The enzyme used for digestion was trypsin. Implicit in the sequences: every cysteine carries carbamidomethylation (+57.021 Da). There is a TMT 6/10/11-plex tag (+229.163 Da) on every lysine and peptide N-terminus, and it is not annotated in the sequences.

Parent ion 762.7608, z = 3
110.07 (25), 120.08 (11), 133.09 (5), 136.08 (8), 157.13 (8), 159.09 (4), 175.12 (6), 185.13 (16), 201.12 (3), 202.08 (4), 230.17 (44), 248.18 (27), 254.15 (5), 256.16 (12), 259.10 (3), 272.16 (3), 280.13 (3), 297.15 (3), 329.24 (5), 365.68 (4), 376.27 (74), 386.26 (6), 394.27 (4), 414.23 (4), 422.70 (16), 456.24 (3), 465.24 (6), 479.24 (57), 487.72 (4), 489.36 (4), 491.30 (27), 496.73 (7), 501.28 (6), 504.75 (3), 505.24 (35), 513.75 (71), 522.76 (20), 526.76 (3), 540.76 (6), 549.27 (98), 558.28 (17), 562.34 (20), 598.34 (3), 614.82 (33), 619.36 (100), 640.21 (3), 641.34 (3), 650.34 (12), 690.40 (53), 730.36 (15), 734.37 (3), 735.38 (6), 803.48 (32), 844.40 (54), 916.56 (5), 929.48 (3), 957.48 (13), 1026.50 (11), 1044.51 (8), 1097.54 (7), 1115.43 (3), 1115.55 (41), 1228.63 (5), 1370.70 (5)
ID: VGDNDNLSALAAILAGADK
Probability: 99%
PTMs: only the fixed ones | Calculated monoisotopic mass: 2285.2633 Da | Cleavages seen: 16 of 18
Peaks accounted for: internal AL-CO = 157.13, internal AL = 185.13, internal LS = 201.12, cleaved tag = 230.17, internal LSA-H2O = 254.15, internal ALA = 256.16, internal LSA = 272.16, b1 = 329.24, y1 = 376.27, b2 = 386.26, y2 = 491.30, b3 = 501.28, y3 = 562.34, y4 = 619.36, y5 = 690.40, b5 = 730.36, y6 = 803.48, b6 = 844.40, y7 = 916.56, a7 = 929.48, b7 = 957.48, b8-H2O = 1026.50, b8 = 1044.51, b9-H2O = 1097.54, b9 = 1115.55, b10 = 1228.63, b12 = 1370.70